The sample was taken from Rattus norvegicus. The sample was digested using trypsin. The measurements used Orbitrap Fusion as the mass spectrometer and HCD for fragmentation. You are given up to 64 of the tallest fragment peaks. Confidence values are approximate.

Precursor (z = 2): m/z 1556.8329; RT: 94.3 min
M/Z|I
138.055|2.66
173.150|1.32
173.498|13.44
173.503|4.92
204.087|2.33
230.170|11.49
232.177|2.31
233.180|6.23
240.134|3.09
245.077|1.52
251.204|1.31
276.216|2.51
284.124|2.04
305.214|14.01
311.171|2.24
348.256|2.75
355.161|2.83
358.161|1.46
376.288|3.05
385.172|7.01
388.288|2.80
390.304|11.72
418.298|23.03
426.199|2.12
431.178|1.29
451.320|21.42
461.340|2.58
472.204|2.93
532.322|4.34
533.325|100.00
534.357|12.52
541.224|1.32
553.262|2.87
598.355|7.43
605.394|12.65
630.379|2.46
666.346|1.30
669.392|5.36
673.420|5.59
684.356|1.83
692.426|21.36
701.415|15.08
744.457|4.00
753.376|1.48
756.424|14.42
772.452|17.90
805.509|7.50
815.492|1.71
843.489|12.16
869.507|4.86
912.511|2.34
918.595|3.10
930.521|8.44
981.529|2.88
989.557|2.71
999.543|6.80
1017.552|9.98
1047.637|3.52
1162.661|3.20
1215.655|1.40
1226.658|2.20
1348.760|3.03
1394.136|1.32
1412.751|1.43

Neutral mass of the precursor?
The neutral mass is 3111.651 Da, from (m/z − 1.00728) × 2.

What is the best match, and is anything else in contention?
{"(+304.21)-LDPAAASSPTGESVISVDELISAM(+15.99)K(+304.21)": 0.99}

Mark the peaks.
451.320: y1
598.355: y2
669.392: y3
756.424: y4
869.507: y5
1226.658: y8
1412.751: y10
418.298: b1
533.325: b2
630.379: b3
701.415: b4
772.452: b5
843.489: b6
930.521: b7
1017.552: b8
1215.655: b10
534.357: y2-CH4SO
605.394: y3-CH4SO
692.426: y4-CH4SO
805.509: y5-CH4SO
918.595: y6-CH4SO
1047.637: y7-CH4SO
1162.661: y8-CH4SO
1348.760: y10-CH4SO
912.511: b7-H2O
999.543: b8-H2O
390.304: a1
673.420: a4
744.457: a5
815.492: a6
989.557: a8
240.134: int. PAA
245.077: int. DE
284.124: int. DPA
311.171: int. PAAA
355.161: int. DPAA
358.161: int. DEL
385.172: int. PTGE
431.178: int. SVDE
472.204: int. PTGES
305.214: intact tag

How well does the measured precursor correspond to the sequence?
Computed m/z 1556.8326, giving +0.2 ppm error.